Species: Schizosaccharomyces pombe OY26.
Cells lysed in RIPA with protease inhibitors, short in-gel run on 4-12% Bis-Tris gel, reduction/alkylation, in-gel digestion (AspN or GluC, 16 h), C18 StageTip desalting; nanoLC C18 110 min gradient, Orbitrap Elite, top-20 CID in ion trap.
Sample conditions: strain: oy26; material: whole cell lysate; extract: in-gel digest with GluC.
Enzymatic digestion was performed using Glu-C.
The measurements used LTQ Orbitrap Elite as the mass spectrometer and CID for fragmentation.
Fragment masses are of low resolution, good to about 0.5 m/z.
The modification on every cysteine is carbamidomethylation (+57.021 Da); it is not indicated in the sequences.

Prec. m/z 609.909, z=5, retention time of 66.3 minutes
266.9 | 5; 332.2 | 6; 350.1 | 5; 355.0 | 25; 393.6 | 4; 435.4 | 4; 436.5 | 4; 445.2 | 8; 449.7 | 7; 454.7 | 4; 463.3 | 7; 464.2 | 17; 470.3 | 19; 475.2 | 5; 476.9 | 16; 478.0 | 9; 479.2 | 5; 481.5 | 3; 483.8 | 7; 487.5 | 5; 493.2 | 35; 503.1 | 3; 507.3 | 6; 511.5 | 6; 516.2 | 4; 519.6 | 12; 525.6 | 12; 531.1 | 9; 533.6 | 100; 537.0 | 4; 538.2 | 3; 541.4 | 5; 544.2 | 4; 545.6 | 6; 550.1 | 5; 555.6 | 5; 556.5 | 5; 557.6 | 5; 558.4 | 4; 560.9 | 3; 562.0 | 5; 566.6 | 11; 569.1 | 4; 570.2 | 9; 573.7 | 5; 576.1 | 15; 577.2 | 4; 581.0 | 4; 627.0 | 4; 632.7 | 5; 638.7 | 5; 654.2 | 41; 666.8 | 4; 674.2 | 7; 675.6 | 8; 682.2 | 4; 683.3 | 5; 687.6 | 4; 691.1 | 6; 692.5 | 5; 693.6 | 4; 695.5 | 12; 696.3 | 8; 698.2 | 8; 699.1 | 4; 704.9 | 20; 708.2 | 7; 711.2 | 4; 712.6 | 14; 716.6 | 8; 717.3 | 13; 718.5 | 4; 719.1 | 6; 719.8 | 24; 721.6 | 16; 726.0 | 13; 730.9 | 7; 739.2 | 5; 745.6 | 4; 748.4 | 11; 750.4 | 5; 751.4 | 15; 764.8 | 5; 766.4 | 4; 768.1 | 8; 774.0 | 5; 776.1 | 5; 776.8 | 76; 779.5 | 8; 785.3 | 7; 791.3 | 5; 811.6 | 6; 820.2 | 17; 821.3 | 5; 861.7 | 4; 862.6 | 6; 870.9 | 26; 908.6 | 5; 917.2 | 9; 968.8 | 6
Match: AAREARSPIILQTSNGGAHFFAGKESSNE (prob. 0.99)
Modified residues: none
Calculated monoisotopic mass: 3044.5064 Da
Intensity explained: 30%
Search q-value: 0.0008
Protein: Fructose-bisphosphate aldolase (fba1, P36580)
Taxon: Schizosaccharomyces pombe
Annotated peaks: 476.9: b9 2+ | 533.6: b10 2+ | 654.2: b12 2+ | 719.8: y14 2+ | 748.4: b14 2+ | 750.4: y7 | 776.8: y15 2+ | 820.2: y16 2+